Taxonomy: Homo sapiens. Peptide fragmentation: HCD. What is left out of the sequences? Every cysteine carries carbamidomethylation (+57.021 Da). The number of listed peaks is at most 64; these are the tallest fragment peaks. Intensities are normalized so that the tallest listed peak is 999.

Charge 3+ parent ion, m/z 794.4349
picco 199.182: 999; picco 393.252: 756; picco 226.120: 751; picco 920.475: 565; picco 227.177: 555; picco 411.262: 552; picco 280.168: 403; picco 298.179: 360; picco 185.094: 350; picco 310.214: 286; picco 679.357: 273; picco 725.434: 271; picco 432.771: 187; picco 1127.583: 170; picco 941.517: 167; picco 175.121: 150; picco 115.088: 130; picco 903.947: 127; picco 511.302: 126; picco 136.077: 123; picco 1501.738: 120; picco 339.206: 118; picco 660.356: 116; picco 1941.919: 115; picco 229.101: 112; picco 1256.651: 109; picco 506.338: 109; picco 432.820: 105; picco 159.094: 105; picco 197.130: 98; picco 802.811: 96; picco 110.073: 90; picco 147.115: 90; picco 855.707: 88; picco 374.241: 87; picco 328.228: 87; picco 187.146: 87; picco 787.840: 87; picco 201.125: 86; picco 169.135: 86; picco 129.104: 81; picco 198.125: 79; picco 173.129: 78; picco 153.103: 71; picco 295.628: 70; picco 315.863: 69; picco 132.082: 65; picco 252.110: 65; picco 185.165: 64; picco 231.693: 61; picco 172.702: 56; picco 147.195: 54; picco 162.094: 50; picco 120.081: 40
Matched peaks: 110.073 (immonium H) | 129.104 (y1-H2O+) | 147.115 (y1+) | 159.094 (immonium W) | 198.125 (internal PQ-CO) | 199.182 (a2+) | 226.120 (internal PQ) | 227.177 (b2+) | 252.110 (internal HN) | 310.214 (b3-H2O+) | 328.228 (b3+) | 339.206 (internal IPQ) | 374.241 (y3+) | 411.262 (b4-H2O+) | 511.302 (y4+) | 679.357 (y11++) | 725.434 (y6+) | 920.475 (y16++) | 941.517 (y8+) | 1127.583 (y9+) | 1256.651 (y10+) | 1501.738 (y13+)
ID: LLTTIPQIGSTEWSETLHNLK (0.99)
PTMs: none
Chemical formula: C107H173N27O34
Calculated monoisotopic mass: 2380.2638 Da
Precursor error: +8.0 ppm
Share of listed intensity explained: 56%
Measured neutral mass: 2380.283 Da